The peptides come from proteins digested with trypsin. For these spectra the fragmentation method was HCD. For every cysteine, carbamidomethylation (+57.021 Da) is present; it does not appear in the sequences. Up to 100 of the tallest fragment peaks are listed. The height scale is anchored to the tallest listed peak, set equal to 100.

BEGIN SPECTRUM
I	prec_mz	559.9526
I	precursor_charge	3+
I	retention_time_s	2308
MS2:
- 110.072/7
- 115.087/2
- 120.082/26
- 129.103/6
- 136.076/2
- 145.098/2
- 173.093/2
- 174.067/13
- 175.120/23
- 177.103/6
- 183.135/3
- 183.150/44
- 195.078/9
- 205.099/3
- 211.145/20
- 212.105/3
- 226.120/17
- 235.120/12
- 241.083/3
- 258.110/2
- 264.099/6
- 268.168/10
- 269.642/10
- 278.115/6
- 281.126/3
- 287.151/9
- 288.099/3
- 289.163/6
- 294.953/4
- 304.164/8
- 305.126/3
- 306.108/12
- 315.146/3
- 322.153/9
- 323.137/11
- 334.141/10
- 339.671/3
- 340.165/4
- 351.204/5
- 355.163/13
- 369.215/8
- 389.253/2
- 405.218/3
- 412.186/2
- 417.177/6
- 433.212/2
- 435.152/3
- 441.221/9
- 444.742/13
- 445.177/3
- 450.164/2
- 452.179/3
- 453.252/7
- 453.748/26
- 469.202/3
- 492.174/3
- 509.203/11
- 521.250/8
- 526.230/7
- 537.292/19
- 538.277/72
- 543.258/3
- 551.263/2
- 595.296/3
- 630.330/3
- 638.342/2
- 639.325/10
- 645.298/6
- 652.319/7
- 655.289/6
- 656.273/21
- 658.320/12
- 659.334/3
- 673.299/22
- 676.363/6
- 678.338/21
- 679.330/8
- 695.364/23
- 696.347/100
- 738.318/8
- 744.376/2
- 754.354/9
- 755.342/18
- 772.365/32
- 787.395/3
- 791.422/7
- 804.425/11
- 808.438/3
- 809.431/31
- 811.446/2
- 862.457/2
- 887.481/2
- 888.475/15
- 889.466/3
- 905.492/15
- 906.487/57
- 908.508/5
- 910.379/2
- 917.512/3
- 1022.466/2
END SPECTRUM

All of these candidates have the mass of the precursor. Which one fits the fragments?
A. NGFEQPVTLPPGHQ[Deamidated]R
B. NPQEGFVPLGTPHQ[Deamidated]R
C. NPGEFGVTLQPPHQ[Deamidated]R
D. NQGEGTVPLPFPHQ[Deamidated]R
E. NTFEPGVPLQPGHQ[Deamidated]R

B, i.e. NPQEGFVPLGTPHQ[Deamidated]R. Per candidate, the matched b and y ions number 8 for A, 17 for B, 6 for C, 5 for D and 4 for E.

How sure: confident, 98%
Peak identities:
- y1, 175.120
- y2, 304.164
- y3, 441.221
- y4, 538.277
- y4^2, 269.642
- y5, 639.325
- y6, 696.347
- y7, 809.431
- y7^2, 405.218
- y8, 906.487
- y8^2, 453.748
- b2, 212.105
- b3, 340.165
- b4, 469.202
- b5, 526.230
- b6, 673.299
- b7, 772.365
- y4-NH3, 521.250
- y6-H2O, 678.338
- y6-H2O^2, 339.671
- y7-H2O, 791.422
- y8-H2O, 888.475
- y8-NH3, 889.466
- y8-H2O^2, 444.742
- b2-NH3, 195.078
- b3-H2O, 322.153
- b3-NH3, 323.137
- b4-NH3, 452.179
- b5-NH3, 509.203
- b6-H2O, 655.289
- b6-NH3, 656.273
- b7-H2O, 754.354
- b7-NH3, 755.342
- b13-NH3^2, 679.330
- a7, 744.376
- internal GF-CO, 177.103
- internal PL-CO, 183.150
- internal GF, 205.099
- internal PL, 211.145
- internal PQ, 226.120
- internal PH, 235.120
- internal QE, 258.110
- internal PLG, 268.168
- internal EGF, 334.141
- internal PQE, 355.163
- internal PLGT, 369.215
- internal PQEG, 412.186
- internal EGFV, 433.212
- internal PQEGFV, 658.320
- immonium H, 110.072
- immonium F, 120.082